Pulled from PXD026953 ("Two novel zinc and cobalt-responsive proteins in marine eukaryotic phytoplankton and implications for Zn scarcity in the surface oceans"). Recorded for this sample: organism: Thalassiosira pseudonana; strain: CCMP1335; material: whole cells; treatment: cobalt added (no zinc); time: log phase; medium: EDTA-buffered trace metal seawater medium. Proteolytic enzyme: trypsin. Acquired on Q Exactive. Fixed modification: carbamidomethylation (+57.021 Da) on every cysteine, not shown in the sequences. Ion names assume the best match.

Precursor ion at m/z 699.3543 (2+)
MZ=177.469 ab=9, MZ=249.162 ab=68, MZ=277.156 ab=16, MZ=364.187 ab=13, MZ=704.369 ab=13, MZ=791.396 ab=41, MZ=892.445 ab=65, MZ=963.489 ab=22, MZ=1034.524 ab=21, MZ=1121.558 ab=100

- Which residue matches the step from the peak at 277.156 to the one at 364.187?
  Here the gap is 87.031, a match for serine (S) with its residue mass of 87.032.

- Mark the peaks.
  249.162 a(2), 277.156 b(2), 364.187 b(3), 704.369 y(6), 791.396 y(7), 892.445 y(8), 963.489 y(9), 1034.524 y(10), 1121.558 y(11)

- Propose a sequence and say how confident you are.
  IYSAATSSVQQSR
Confidence: near certain, 99%

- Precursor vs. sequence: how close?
  Compared with the calculated m/z (699.3546), the error amounts to -0.4 ppm.

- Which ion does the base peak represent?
  The identity of the m/z 1121.558 peak is y(11): the last 11 residues (SAATSSVQQSR), charge 1+.

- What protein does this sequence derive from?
  ubiquitinyl hydrolase 1 (THAPS_23645, B5YP12, Thalassiosira pseudonana), residues 962 to 974.

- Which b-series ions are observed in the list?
  b2 and b3.